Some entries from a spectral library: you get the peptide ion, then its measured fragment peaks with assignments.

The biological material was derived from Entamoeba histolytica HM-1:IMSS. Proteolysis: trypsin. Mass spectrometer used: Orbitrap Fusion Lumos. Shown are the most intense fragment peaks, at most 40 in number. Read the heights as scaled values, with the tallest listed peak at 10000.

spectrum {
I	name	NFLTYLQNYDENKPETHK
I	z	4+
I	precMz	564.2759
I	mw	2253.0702
|ProductMz|relative abundance|annotation|
|:---|:---|:---|
|187.144|818|internal-LT-CO|
|215.139|862|internal-LT|
|217.098|828||
|219.149|1967||
|231.113|1025||
|234.124|5210|a2|
|237.124|1682|internal-TY-CO|
|242.150|840|internal-LQ|
|244.213|1534||
|245.077|751|internal-DE|
|249.160|973||
|250.119|1396||
|262.119|2605|b2|
|265.118|796|internal-TY|
|276.134|6558||
|284.172|1172|y2|
|347.208|1941|a3|
|360.192|764||
|375.202|2196|b3|
|376.705|1885||
|385.220|976|y3|
|458.240|2527|b4-H2O|
|476.251|1025|b4|
|482.748|764|y8-H2O^2|
|549.265|2067|y9^2|
|593.304|1349|y5-H2O|
|611.315|5684|y5|
|621.303|1406|b5-H2O|
|630.797|1708|y10^2|
|679.306|905|y11-NH3^2|
|687.817|2529|y11^2|
|688.403|4001||
|734.824|1144||
|735.311|812||
|743.335|2773|y12-NH3^2|
|752.402|10000|b6|
|808.388|745|y13^2|
|851.469|1183||
|853.455|928|y7|
|1097.520|1383|y9|
}
How sure: 99%

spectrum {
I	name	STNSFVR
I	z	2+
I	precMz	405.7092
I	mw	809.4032
|ProductMz|relative abundance|annotation|
|:---|:---|:---|
|86.096|10000||
|87.055|704|imm(N)|
|98.060|370||
|102.055|268||
|116.071|1588||
|120.081|435|imm(F)|
|129.102|1307||
|130.086|427||
|136.076|512||
|143.081|1373||
|143.118|309||
|147.113|941||
|161.092|1744|a2|
|171.076|550|b2-H2O|
|171.113|529||
|175.119|1370|y1|
|189.087|931|b2|
|201.124|302||
|202.083|184||
|215.139|280||
|221.145|494||
|226.119|252||
|244.213|1400||
|261.156|222||
|274.187|555|y2|
|294.181|1394||
|300.203|880||
|368.120|186||
|386.130|267||
|397.291|255||
|409.209|228||
|421.255|518|y3|
|508.288|1544|y4|
|551.816|183||
|605.304|954|y5-NH3|
|622.330|3926|y5|
|640.293|751||
|679.301|287||
|697.314|4172||
|706.353|217|y6-NH3|
}
How sure: 99%

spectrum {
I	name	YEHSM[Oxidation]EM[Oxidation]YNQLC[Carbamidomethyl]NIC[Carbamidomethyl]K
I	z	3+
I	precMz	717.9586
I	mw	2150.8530
|ProductMz|relative abundance|annotation|
|:---|:---|:---|
|175.119|1580||
|201.123|1071||
|244.213|2332||
|246.156|4140||
|272.172|1655||
|275.081|1749|internal-C[Carbamidomethyl]N|
|275.171|1161||
|278.114|938|internal-YN|
|300.203|2398||
|307.143|6866|y2|
|386.200|943||
|388.166|1873|internal-LC[Carbamidomethyl]N|
|397.144|1243|b6^2|
|403.230|964||
|420.227|1748|y3|
|430.173|1307|b3|
|438.663|2143||
|470.663|2157|b7^2|
|517.804|2369||
|527.283|2826||
|534.271|1948|y4|
|549.802|1207||
|664.240|1261|b5|
|678.871|1238||
|687.386|6899||
|694.301|7664|y5|
|696.390|10000||
|793.281|2997|b6|
|807.384|4410|y6|
|876.317|1493|b7-CH4SO|
|918.418|1732|y7-NH3|
|935.442|1400|y7|
|940.317|3470|b7|
|956.503|1438||
|1049.485|1304|y8|
|1053.556|2822||
|1098.598|969||
|1103.379|936|b8|
|1128.615|1133||
|1146.627|2303||
}
How sure: 99%

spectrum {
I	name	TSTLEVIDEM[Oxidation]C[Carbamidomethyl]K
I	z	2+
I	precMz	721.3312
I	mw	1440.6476
|ProductMz|relative abundance|annotation|
|:---|:---|:---|
|161.092|2457|a2|
|171.076|2700|b2-H2O|
|187.144|4783|internal-TL-CO|
|189.087|2365|b2|
|197.128|1454|internal-TL-H2O|
|215.139|4067|internal-TL|
|243.134|3015|internal-LE|
|254.114|3379||
|272.124|9019|b3-H2O|
|284.160|1003||
|290.135|2406|b3|
|307.144|3267|y2|
|326.171|1466|internal-TLE-H2O|
|344.182|2529|internal-TLE|
|375.224|973|a4|
|385.209|2388|b4-H2O|
|390.181|1216|y3-CH4SO|
|403.219|1187|b4|
|454.179|2908|y3|
|496.240|1293||
|514.251|1497|b5-H2O|
|519.223|1631|y4-CH4SO|
|532.262|1539|b5|
|565.211|1017|y4-H2O|
|583.221|3411|y4|
|634.250|3035|y5-CH4SO|
|698.248|7432|y5|
|747.333|4836|y6-CH4SO|
|786.367|3301||
|811.332|10000|y6|
|846.402|4958|y7-CH4SO|
|910.400|8281|y7|
|957.434|999||
|975.444|5293|y8-CH4SO|
|1021.432|1667|y8-H2O|
|1039.442|8394|y8|
|1088.528|2061|y9-CH4SO|
|1152.526|2795|y9|
|1189.576|1053|y10-CH4SO|
|1253.575|1221|y10|
}
How sure: 99%